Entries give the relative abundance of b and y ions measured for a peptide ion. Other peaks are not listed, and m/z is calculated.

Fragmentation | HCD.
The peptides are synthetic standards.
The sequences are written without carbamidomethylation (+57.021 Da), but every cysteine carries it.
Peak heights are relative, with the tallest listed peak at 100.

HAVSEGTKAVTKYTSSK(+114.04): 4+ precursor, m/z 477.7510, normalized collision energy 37
131.081	3	y1++
209.103	100	b2
261.156	9	y1
308.172	29	b3
348.188	6	y2
395.204	15	b4
405.709	3	b8++
435.220	5	y3
441.227	25	b9++
458.245	7	b13+++
490.762	10	b10++
491.928	3	b14+++
524.246	19	b5
541.285	8	b11++
549.793	6	y9++
549.949	5	b16+++
581.268	18	b6
605.333	10	b12++
682.315	27	b7
686.865	3	b13++
699.331	14	y5
810.410	7	b8
881.448	4	b9
980.516	5	b10

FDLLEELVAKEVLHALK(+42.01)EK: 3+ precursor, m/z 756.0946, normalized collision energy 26
147.113	4	y1
263.103	32	b2
276.155	2	y2
376.187	34	b3
384.224	12	y6++
440.766	5	y7++
446.261	5	y3
489.271	7	b4
490.300	1	y8++
554.822	3	y9++
559.345	7	y4
618.313	2	b5
618.869	7	y10++
630.382	14	y5
644.345	2	b11++
654.388	19	y11++
703.922	21	y12++
747.356	4	b6
750.421	17	b13++
760.464	23	y13++
767.441	16	y6
818.951	4	b14++
824.985	38	y14++
854.469	2	b15++
860.440	2	b7
880.525	18	y7
889.507	100	y15++
946.049	65	y16++
959.508	2	b8
979.594	2	y8
1002.591	39	y17++
1060.104	20	y18++
1060.586	25	b18++
1108.636	3	y9
1236.731	2	y10
1287.683	4	b11
1307.768	4	y11

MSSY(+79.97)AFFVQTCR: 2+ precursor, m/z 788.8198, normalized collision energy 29
175.119	13	y1
219.080	10	b2
306.112	5	b3
335.150	10	y2
436.197	33	y3
564.256	75	y4
620.179	11	b5
663.324	67	y5
679.784	5	y10++
767.247	5	b6
810.393	100	y6
914.315	2	b7
957.461	73	y7
1013.384	2	b8
1028.498	52	y8
1271.528	16	y9
1358.560	15	y10

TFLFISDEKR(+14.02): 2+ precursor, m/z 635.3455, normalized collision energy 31
189.135	12	y1
249.123	100	b2
317.230	14	y2
324.669	2	y5++
362.207	51	b3
381.211	7	y6++
446.272	12	y3
454.745	21	y7++
509.276	12	b4
511.287	37	y8++
561.299	10	y4
584.822	7	y9++
622.360	2	b5
648.331	81	y5
761.415	79	y6
908.484	96	y7
1021.568	53	y8

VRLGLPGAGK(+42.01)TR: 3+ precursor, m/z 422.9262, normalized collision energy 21
252.150	5	y4++
270.187	1	b5++
276.167	5	y2
287.669	7	y5++
318.713	7	b6++
347.224	7	b7++
364.706	100	y7++
382.742	11	b8++
411.253	1	b9++
426.282	5	b4
446.272	4	y3
503.294	35	y4
539.366	72	b5
574.331	13	y5
631.352	33	y6
693.441	19	b7
728.405	7	y7
764.478	3	b8

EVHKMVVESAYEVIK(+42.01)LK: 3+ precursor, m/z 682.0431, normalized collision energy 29
147.113	27	y1
229.118	35	b2
260.197	31	y2
366.177	13	b3
412.228	3	b7++
430.302	48	y3
467.784	14	y7++
476.750	4	b8++
520.266	13	b9++
543.386	62	y4
555.784	28	b10++
625.313	18	b5
637.316	12	b11++
642.455	92	y5
701.837	23	b12++
724.381	23	b6
751.371	9	b13++
771.497	100	y6
823.449	12	b7
839.976	3	y14++
908.505	10	y15++
934.561	97	y7
952.492	13	b8
1005.598	25	y8
1039.524	8	b9
1092.630	38	y9
1110.561	21	b10
1221.672	11	y10
1273.625	3	b11

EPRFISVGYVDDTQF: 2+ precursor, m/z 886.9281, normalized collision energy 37
166.086	43	y1
294.145	30	y2
383.204	19	b3
395.193	4	y3
530.272	14	b4
643.356	24	b5
730.388	26	b6
829.457	36	b7
886.478	100	b8
1049.542	92	b9
1148.610	28	b10
1263.637	37	b11
1378.664	56	b12
1479.711	6	b13

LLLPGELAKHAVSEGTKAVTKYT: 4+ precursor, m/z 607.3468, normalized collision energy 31
120.066	4	y1
227.175	80	b2
283.129	14	y2
340.259	8	b3
411.224	3	y3
484.774	4	y9++
497.932	2	y14+++
512.271	3	y4
549.295	1	y10++
592.812	2	y11++
602.004	2	y17+++
611.340	1	y5
642.346	2	y12++
645.018	1	y18+++
664.025	8	y19+++
677.864	4	y13++
682.377	4	y6
696.376	100	y20+++
734.071	30	y21+++
746.394	4	y14++
771.765	2	y22+++
810.441	2	y15++
845.960	4	y16++
902.502	3	y17++
968.541	1	y9
995.534	3	y19++
1044.060	2	y20++
1184.616	2	y11

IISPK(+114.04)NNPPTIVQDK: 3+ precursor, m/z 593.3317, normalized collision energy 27
147.113	3	y1
227.175	45	b2
262.140	10	y2
314.207	12	b3
390.198	12	y3
400.729	7	y7++
449.256	64	y8++
489.267	14	y4
602.351	7	y5
684.367	11	y11++
703.398	13	y6
732.894	49	y12++
776.410	100	y13++
800.451	55	y7
832.952	8	y14++
881.484	15	b7
897.504	61	y8
1011.547	9	y9
1125.590	11	y10